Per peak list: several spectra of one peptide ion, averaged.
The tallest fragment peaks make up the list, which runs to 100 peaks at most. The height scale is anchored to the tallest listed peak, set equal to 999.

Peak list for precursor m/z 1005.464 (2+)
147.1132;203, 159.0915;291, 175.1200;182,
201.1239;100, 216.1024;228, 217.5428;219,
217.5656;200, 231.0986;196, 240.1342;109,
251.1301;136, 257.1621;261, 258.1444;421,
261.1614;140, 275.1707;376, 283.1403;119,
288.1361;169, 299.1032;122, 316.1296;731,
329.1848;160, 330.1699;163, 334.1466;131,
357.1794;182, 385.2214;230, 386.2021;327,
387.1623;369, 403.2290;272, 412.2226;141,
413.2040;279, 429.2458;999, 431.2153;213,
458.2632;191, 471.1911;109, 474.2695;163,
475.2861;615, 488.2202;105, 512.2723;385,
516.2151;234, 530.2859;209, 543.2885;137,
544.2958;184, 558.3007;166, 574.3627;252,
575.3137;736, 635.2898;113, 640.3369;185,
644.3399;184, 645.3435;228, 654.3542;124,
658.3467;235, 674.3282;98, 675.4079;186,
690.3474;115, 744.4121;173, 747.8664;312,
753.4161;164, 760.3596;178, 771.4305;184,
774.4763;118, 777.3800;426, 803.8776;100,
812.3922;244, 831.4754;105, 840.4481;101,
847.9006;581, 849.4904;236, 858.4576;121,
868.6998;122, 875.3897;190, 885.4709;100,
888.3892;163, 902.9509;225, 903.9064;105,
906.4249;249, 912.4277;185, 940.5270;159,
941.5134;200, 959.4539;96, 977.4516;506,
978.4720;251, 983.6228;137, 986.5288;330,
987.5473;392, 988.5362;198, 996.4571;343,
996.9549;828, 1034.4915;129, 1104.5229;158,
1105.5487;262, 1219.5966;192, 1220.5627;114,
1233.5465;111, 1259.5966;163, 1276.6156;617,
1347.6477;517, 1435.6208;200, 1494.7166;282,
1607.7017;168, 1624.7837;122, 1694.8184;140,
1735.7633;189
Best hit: WEAEFAGNKAESDTAQQK
How sure: 0.99
Taxon: Escherichia coli; Residues the ladder does not order: none
Peak assignments: 147.1132: y1 | 275.1707: y2 | 403.2290: y3 | 474.2695: y4 | 575.3137: y5 | 690.3474: y6 | 777.3800: y7 | 906.4249: y8 | 977.4516: y9 | 1105.5487: y10 | 1219.5966: y11 | 1276.6156: y12 | 1347.6477: y13 | 674.3282: y13++ | 1494.7166: y14 | 747.8664: y14++ | 812.3922: y15++ | 1694.8184: y16 | 847.9006: y16++ | 912.4277: y17++ | 316.1296: b2 | 387.1623: b3 | 516.2151: b4 | 1104.5229: b10 | 1233.5465: b11 | 1435.6208: b13 | 1607.7017: b15 | 1735.7633: b16 | 257.1621: y2-H2O | 258.1444: y2-NH3 | 385.2214: y3-H2O | 386.2021: y3-NH3 | 558.3007: y5-NH3 | 760.3596: y7-NH3 | 888.3892: y8-H2O | 959.4539: y9-H2O | 1259.5966: y12-NH3 | 803.8776: y15-NH3++ | 903.9064: y17-NH3++ | 288.1361: a2 | 488.2202: a4 | 996.4571: parent-H2O++ | 996.9549: parent-NH3++ | 329.1848: internal KAE | 159.0915: imm W

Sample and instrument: Species of origin: Escherichia coli. Fragmentation used: HCD.